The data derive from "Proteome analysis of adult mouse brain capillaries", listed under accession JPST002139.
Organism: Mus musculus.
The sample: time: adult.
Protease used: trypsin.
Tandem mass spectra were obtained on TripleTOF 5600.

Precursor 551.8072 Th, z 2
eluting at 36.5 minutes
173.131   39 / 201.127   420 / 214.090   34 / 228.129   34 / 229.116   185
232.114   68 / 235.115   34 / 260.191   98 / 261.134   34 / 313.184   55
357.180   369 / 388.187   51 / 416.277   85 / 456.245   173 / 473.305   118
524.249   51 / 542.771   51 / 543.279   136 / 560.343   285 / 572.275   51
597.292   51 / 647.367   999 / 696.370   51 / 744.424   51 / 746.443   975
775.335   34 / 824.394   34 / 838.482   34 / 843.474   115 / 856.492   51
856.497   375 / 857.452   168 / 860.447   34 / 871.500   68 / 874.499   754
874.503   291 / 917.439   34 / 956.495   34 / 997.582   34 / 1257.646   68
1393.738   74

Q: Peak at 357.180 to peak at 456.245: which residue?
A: The residue matching the gap of 99.065 is valine (V), residue mass 99.068.

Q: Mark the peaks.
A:
- a2, 201.127
- b2, 229.116
- b3, 357.180
- b4, 456.245
- y5, 473.305
- b5, 543.279
- y6, 560.343
- y7, 647.367
- y8, 746.443
- y9-H2O, 856.492
- y9, 874.499
- b10, 956.495

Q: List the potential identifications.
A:
  DIQVSSGGVLK: very high, 99%